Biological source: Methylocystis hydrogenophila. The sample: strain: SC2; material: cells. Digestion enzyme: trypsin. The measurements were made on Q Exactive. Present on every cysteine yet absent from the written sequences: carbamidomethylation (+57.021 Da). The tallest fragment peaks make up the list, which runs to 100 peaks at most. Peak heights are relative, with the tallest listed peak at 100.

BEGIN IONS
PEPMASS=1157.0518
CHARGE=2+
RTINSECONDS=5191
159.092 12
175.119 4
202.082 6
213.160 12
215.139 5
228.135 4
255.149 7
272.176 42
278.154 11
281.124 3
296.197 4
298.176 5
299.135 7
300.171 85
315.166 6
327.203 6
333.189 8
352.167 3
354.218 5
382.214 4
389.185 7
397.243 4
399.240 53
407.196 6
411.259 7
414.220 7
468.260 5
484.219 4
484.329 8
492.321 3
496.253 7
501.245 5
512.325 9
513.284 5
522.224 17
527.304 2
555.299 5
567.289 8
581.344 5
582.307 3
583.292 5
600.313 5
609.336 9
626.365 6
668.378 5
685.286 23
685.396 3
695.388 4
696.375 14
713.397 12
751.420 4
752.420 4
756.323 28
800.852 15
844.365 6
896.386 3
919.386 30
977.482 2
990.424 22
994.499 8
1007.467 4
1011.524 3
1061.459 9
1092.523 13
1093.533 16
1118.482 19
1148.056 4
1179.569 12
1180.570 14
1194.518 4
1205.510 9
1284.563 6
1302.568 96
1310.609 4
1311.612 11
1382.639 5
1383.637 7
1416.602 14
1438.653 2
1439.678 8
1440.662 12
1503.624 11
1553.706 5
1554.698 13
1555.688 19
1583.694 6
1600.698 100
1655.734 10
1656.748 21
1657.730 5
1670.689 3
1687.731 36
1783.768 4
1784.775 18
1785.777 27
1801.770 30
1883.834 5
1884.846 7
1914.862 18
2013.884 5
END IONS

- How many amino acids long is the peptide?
  A total of 21 residues.

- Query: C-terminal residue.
  Lysine, symbol K.

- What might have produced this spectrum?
  WLVLNSPSNPSGAAYAFDEM[Oxidation]K (good)

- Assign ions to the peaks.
  159.092 imm(W)
202.082 internal-NS
213.160 internal-LV
228.135 internal-LN
272.176 a2
281.124 internal-NSP-18
299.135 internal-NSP
300.171 b2
315.166 internal-LNS
327.203 internal-VLN
399.240 b3
484.329 a4
512.325 b4
609.336 b5-17
626.365 b5
685.286 y5
695.388 b6-18
696.375 b6-17
713.397 b6
756.323 y6
800.852 y15^2+
844.365 y16^2+
919.386 y7
990.424 y8
994.499 b9-17
1007.467 y19^2+
1011.524 b9
1061.459 y9
1118.482 y10
1205.510 y11
1284.563 y12-18
1302.568 y12
1416.602 y13
1600.698 y15
1670.689 y16-17
1687.731 y16
1783.768 y17-18
1801.770 y17
1914.862 y18